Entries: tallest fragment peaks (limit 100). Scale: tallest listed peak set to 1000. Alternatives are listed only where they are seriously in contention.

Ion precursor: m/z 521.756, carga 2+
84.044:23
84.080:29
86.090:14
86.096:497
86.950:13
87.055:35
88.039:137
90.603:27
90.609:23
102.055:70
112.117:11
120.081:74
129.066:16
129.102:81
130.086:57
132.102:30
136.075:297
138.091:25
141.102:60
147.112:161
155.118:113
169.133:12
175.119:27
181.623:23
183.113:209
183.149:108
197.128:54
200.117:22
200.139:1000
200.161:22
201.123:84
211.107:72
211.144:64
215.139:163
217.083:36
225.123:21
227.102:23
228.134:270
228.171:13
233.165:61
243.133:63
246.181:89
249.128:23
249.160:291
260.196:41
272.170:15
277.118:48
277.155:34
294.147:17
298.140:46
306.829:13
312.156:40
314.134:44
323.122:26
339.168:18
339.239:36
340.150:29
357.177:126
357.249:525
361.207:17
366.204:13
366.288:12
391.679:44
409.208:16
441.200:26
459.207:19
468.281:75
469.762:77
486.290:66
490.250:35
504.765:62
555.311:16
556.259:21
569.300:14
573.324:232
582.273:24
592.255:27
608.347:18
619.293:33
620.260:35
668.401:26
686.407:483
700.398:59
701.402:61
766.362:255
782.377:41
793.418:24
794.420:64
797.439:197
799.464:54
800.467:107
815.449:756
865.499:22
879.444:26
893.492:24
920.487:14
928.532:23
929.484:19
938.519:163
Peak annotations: y1 147.112, y2 246.181, y3 361.207, y4 490.250, y5 619.293, y6 766.362, y7 879.444, b2 277.155, y1-H2O 129.102, y1-NH3 130.086, y2-H2O 228.171, a2 249.160, E-H2O immonium 84.044, K-NH3 immonium 84.080, L/I immonium 86.096, D immonium 88.039, E immonium 102.055, F immonium 120.081, Y immonium 136.075
Potential peptides:
#1 YIFEEDVK, 0.98
Monoisotopic mass: 1041.5019 Da; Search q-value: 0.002; Residues the ladder does not order: none

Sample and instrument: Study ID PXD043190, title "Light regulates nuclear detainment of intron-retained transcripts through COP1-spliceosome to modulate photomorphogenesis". Derived from Arabidopsis thaliana. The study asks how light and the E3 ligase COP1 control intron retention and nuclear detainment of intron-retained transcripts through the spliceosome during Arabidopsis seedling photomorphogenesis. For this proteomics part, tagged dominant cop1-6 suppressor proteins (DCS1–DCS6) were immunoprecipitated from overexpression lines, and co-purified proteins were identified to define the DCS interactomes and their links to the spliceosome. Enzymatic digestion was performed using trypsin. The fragmentation method was HCD, and the measurements were made on Orbitrap Fusion.